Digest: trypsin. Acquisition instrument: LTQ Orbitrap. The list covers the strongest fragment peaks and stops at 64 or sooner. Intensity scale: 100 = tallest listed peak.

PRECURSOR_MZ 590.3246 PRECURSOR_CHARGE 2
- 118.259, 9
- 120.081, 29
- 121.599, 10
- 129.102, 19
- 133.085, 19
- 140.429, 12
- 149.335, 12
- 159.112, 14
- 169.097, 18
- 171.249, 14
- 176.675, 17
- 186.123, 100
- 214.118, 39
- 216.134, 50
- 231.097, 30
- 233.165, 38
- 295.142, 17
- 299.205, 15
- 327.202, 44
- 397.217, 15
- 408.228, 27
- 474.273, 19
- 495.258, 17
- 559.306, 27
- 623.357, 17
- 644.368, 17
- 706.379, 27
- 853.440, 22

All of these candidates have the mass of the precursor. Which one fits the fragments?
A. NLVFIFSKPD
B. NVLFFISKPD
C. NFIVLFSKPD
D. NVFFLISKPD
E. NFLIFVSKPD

NVLFFISKPD, candidate B. b and y ions matched: 5 for A, 7 for B, 3 for C, 3 for D and 1 for E.

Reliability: secure
Ions assigned: 186.123 [a2] | 216.134 [int. SK] | 327.202 [b3] | 214.118 [b2] | 231.097 [y2] | 120.081 [immonium F] | 408.228 [int. LFF] | 559.306 [y5] | 706.379 [y6] | 853.440 [y7] | 474.273 [b4] | 495.258 [int. FFIS] | 295.142 [int. FF] | 299.205 [a3]